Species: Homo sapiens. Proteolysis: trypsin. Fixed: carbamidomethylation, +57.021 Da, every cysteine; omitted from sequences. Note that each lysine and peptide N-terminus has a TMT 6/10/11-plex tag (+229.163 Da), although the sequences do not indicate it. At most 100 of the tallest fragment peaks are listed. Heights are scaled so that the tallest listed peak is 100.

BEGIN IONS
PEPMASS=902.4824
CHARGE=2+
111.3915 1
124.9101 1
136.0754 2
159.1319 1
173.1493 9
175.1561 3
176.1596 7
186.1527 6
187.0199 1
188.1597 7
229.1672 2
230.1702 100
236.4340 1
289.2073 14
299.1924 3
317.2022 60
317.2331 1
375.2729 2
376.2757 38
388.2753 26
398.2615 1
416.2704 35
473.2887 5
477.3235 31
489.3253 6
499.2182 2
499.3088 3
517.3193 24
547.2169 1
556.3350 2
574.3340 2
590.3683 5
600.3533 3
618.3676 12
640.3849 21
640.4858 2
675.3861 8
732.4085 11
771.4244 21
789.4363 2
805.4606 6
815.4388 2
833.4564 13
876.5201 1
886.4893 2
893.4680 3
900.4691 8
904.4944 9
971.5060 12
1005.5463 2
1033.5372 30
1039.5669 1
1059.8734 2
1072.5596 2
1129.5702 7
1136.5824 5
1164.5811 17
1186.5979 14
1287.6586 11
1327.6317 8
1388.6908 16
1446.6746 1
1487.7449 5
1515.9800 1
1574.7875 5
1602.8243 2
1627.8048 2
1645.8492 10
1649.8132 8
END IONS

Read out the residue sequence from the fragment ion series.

For precursor m/z 902.4824 and charge 2+: neutral mass 1802.950 Da.

Starting from water plus a proton (19.018), the y series reads from the C-terminus:
y1 376.2757: +357.2579 = K(+229.16)
y2 477.3235: +101.0478 = T
y3 640.3849: +163.0614 = Y
y4 771.4244: +131.0395 = M
y5 900.4691: +129.0447 = E
y6 971.5060: +71.0369 = A
y7 1072.5596: +101.0536 = T
y8 1129.5702: +57.0106 = G
y9 1186.5979: +57.0277 = G
y11 1388.6908: +202.0929 = a mass that would fit A + M, or T + T
Step from the last y ion to MH+: 415.27 = a mass that would fit S + V, after taking off the terminal +229.16

b ions read from the N-terminal end; the starting point is a proton (1.007):
b1 317.2022: +316.1949 = S with the terminal +229.16
b2 416.2704: +99.0682 = V
b3 517.3193: +101.0489 = T
b4 618.3676: +101.0483 = T
b5 675.3861: +57.0185 = G
b6 732.4085: +57.0224 = G
b7 833.4564: +101.0479 = T
b8 904.4944: +71.0380 = A
b9 1033.5372: +129.0428 = E
b10 1164.5811: +131.0439 = M
b11 1327.6317: +163.0506 = Y
What is left from the last b ion to MH+ less water: 458.32 = a mass that would fit K(+229.16) + T

Match = SVTTGGTAEMYTK, mass (calc.) = 1802.949 Da.

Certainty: 0.99
What each peak is:
230.1702 → tag ion
317.2022 → b1
376.2757 → y1
416.2704 → b2
477.3235 → y2
1033.5372 → b9
388.2753 → a2
517.3193 → b3
640.3849 → y3
771.4244 → y4
1164.5811 → b10
1388.6908 → y11
1186.5979 → y9
289.2073 → a1
833.4564 → b7
618.3676 → b4
971.5060 → y6
732.4085 → b6
904.4944 → b8
1327.6317 → b11
900.4691 → y5
675.3861 → b5
1129.5702 → y8
805.4606 → a7
489.3253 → a3
590.3683 → a4
1136.5824 → a10
499.3088 → b3-H2O
600.3533 → b4-H2O
893.4680 → p-H2O++
136.0754 → imm. Y
886.4893 → b8-H2O
1005.5463 → a9
1072.5596 → y7
815.4388 → b7-H2O
398.2615 → b2-H2O